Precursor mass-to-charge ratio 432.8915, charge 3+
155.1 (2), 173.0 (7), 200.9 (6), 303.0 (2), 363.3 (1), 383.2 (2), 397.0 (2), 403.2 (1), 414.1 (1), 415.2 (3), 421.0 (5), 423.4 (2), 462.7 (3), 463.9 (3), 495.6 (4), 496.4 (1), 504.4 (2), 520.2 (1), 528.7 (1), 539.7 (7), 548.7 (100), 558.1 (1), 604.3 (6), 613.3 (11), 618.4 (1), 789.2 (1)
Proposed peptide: AEGIHGDLTQQK (near certain, 99%)
Mods: none; Formula: C54H89N17O20; Intensity explained: 79%; Bond coverage: 3 of 11; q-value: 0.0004; Protein match: DEAD-box ATP-dependent RNA helicase CshA (cshA, A0A2T5IF61); Organism: Trichococcus patagoniensis
Annotated peaks: 463.9 [y8^2+] | 548.7 [y10^2+] | 613.3 [y11^2+] | 200.9 [b2] | 539.7 [y10-H2O^2+] | 604.3 [y11-H2O^2+] | 173.0 [a2]

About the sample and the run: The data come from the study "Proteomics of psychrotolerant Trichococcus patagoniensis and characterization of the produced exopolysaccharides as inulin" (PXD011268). The sample was taken from Trichococcus patagoniensis. Protein digestion was performed with trypsin. The spectra come from LTQ Orbitrap, and fragmentation was by CID. Fragment m/z values are accurate only to about 0.5.